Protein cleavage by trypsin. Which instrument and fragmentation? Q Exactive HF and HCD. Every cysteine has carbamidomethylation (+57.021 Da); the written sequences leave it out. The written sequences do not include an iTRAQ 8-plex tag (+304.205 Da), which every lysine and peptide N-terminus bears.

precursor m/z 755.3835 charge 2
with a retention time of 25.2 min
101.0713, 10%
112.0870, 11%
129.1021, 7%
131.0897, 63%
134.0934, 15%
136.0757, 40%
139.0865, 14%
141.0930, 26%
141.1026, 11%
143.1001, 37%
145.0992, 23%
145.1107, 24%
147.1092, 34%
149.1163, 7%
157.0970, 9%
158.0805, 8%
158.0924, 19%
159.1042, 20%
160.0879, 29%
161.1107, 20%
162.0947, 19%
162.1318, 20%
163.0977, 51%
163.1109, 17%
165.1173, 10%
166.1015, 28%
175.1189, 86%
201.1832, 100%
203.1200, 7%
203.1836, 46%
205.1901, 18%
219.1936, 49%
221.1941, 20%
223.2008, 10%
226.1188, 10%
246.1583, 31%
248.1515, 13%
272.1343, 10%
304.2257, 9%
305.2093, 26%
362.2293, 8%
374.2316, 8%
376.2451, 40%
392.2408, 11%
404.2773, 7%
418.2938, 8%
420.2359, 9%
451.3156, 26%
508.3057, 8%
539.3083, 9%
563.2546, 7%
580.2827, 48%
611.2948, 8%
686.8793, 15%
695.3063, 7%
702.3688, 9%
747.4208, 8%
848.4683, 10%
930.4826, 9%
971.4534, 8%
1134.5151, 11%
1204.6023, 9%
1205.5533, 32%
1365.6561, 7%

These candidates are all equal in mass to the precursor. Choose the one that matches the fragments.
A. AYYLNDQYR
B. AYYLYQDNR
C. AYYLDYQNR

AYYLDYQNR, option C.

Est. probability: 0.99
Peak annotations: 175.1189: y1; 580.2827: y4; 695.3063: y5; 971.4534: y7; 1134.5151: y8; 376.2451: b1; 539.3083: b2; 702.3688: b3; 930.4826: b5; 158.0924: y1-NH3; 272.1343: y2-NH3; 563.2546: y4-NH3; 101.0713: immonium Q; 112.0870: immonium R-NH3; 136.0757: immonium Y; 305.2093: intact tag